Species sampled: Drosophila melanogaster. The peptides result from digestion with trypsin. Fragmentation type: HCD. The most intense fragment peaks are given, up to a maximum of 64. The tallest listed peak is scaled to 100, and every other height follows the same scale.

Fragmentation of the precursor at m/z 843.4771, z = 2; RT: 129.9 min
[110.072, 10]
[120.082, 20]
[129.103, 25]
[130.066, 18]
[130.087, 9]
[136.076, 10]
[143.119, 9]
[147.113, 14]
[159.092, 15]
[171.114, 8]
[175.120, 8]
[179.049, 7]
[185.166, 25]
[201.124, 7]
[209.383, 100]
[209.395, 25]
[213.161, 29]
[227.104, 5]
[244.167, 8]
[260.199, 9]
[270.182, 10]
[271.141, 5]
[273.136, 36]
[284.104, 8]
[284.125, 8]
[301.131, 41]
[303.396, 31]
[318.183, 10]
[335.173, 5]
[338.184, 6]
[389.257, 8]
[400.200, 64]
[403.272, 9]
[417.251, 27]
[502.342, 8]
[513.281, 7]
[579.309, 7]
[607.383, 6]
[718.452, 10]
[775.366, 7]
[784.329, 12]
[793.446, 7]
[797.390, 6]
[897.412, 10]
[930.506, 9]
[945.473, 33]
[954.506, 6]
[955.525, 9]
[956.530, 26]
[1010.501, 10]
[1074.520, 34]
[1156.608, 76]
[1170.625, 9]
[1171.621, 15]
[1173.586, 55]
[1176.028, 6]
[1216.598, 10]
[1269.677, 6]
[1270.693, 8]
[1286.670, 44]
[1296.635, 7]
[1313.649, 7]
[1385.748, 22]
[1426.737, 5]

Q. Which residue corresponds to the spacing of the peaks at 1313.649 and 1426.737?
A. The gap amounts to 113.088; the matching residue is leucine or isoleucine (L/I) at residue mass 113.084.

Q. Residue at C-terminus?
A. Lysine [K].

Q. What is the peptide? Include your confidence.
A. VLFGIPEHADSFILK - very likely

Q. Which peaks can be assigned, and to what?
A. 110.072 [imm H], 120.082 [imm F], 129.103 [y1-H2O], 130.087 [y1-NH3], 147.113 [y1], 185.166 [a2], 213.161 [b2], 260.199 [y2], 318.183 [internal-LFG], 389.257 [a4], 417.251 [b4], 502.342 [y4-H2O], 607.383 [y5], 793.446 [y7], 930.506 [y8], 1156.608 [y10], 1269.677 [y11], 1313.649 [b12], 1426.737 [b13]

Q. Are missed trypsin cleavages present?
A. None.

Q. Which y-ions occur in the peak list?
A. y1, y2, y5, y7, y8, y10 and y11.